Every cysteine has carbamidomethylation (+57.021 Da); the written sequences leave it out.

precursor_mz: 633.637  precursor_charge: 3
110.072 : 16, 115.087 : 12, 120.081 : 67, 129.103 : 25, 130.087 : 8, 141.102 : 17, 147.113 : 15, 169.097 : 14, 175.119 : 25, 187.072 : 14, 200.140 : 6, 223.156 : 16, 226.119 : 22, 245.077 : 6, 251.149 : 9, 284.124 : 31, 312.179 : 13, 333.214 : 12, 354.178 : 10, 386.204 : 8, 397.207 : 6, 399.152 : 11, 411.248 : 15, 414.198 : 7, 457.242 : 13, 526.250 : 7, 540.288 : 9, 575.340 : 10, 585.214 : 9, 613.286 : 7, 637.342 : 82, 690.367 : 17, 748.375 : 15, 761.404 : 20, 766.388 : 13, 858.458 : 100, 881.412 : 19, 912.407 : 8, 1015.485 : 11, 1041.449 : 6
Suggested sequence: AKGEAPADDGEPADLESVK
Confidence: 0.99
Molecular formula: C79H127N21O33; Calculated mass: 1897.8905 Da
Peak labels: y1-H2O = 129.103, y1-NH3 = 130.087, y1 = 147.113, b2 = 200.140, PAD internal = 284.124, y3 = 333.214, b4 = 386.204, PADL internal = 397.207, PADD internal = 399.152, b5 = 457.242, PADLE internal = 526.250, y5 = 575.340, PADDGE internal = 585.214, PADLES internal = 613.286, y6 = 690.367, y7 = 761.404, y8 = 858.458, b10 = 912.407, b11 = 1041.449

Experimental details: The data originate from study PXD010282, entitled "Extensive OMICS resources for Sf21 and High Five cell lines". Species in the dataset: Spodoptera frugiperda and Trichoplusia ni. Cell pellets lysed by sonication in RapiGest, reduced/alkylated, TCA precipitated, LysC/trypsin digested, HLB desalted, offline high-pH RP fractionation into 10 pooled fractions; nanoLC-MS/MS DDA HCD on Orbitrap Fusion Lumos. Sample conditions: strain: Sf21; material: cells; extract: tryptic peptides, high pH reversed-phase prefractionated; method: MaxQuant Andromeda peak list, HCD FTMS. Enzyme: trypsin. Multiply charged fragments may be listed at their singly charged m/z, since the data were charge-deconvoluted.